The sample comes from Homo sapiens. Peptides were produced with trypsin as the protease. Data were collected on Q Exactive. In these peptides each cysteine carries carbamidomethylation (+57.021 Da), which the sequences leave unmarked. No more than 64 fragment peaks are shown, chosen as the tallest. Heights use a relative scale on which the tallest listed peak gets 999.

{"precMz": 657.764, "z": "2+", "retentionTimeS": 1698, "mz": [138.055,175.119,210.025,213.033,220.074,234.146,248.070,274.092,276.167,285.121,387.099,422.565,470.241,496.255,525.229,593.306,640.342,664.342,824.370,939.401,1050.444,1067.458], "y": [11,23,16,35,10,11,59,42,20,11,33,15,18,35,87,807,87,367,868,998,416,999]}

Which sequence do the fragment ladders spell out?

Neutral mass 1313.513 Da (precursor m/z 657.764, 2+).

With water plus a proton (19.018) as the starting point, the y ladder from the C-terminus reads:
y1 175.119: +156.101 = R
y2 276.167: +101.048 = T
y4 496.255: +220.088 = a gap that fits G + Y (order open)
y5 593.306: +97.051 = P
y6 664.342: +71.036 = A
y7 824.370: +160.028 = C(+57.02)
y8 939.401: +115.031 = D
y9 1067.458: +128.057 = Q
From the final y ion to the whole peptide (MH+): 247.06 = a gap that fits C(+57.02) + S (order open)

Partial sequence: [247.06]QDCAP[220.088]TR.

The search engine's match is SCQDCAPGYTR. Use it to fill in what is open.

SC[+57.0215] weighs 247.063, for the gap of 247.06.
GY weighs 220.085, for the gap of 220.088.
Its calculated mass is 1313.513 Da, and the precursor gives 1313.513.

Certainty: 99%
Interpreted peaks:
- y1, 175.12
- a2, 220.07
- b2, 248.07
- y2, 276.17
- y4, 496.26
- y9-H2O²⁺, 525.23
- y5, 593.31
- y6, 664.34
- y7, 824.37
- y8, 939.40
- y9, 1067.46